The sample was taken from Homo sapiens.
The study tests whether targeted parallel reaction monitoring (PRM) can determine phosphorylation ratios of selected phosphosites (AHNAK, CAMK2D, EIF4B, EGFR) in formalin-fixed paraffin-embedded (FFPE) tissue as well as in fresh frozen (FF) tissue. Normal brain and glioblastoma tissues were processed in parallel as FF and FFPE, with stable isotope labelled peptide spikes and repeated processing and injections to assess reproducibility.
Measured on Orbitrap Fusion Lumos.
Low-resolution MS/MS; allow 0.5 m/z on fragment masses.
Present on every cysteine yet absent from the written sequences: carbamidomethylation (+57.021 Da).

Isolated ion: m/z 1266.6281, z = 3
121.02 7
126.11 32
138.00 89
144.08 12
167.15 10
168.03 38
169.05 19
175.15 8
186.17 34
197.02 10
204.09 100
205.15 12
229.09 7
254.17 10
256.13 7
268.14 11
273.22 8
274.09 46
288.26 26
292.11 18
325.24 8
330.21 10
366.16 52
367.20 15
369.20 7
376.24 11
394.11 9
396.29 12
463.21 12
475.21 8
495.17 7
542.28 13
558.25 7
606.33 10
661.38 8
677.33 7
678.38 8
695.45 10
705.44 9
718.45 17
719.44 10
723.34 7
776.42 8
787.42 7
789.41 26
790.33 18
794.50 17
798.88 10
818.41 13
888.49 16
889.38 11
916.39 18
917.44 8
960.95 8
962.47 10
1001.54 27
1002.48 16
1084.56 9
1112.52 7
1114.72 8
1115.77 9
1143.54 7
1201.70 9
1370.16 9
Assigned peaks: none
Possible sequences: none found
Observed mass: 3796.862 Da